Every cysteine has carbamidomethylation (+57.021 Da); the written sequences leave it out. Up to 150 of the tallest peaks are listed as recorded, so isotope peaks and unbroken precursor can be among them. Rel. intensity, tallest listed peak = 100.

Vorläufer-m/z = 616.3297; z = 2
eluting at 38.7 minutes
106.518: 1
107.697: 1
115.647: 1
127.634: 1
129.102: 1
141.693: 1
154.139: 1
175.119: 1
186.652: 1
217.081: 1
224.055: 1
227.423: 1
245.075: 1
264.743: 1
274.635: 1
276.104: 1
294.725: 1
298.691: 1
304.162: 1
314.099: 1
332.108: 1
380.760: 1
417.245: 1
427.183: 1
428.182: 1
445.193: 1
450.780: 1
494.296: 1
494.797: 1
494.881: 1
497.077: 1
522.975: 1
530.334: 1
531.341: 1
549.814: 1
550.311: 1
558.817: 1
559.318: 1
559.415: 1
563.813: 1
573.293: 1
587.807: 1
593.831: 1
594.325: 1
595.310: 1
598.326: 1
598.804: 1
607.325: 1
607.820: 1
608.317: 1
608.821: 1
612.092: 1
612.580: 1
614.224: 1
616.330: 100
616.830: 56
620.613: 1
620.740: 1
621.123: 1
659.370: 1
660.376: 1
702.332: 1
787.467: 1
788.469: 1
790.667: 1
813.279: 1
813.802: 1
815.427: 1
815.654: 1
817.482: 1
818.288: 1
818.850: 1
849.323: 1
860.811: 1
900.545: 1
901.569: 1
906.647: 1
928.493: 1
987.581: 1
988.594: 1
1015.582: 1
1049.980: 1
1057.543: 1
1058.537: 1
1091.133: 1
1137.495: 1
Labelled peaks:
y1+	175.12
a2+	217.08
b2+	245.08
y2+	304.16
b3-H2O+	314.10
b3+	332.11
y3+	417.25
b4-H2O+	427.18
b4-H2O+ 13C	428.18
b4+	445.19
y7++	450.78
y8++	494.30
y8++ 13C	494.80
y4+	530.33
y4+ 13C	531.34
y9-H2O++	549.81
y9-H2O++ 13C	550.31
y9++	558.82
y9++ 13C	559.32
b5+	573.29
precursor-H2O++	607.33
precursor-NH3++	607.82
precursor-NH3++ 13C	608.32
precursor-NH3++ 13C2	608.82
precursor++	616.33
precursor++ 13C	616.83
y5+	659.37
y5+ 13C	660.38
b6+	702.33
y6+	787.47
y6+ 13C	788.47
b7+	815.43
y7+	900.55
b8+	928.49
y8+	987.58
b9+	1057.54
b9+ 13C	1058.54
Proposed peptide: DESLKELLER (secure)
Modified residues: none
Chemical formula: C52H90N14O20
Precursor error: -0.6 ppm
Intensity explained: 99%
Bonds covered: 9 of 9
Stretches of unproven order: none

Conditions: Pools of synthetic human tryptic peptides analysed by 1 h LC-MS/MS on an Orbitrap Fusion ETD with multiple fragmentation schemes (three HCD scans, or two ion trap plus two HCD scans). Sample conditions: run type: standard. The peptide ions were fragmented by HCD. These are synthetic peptides, not a digest.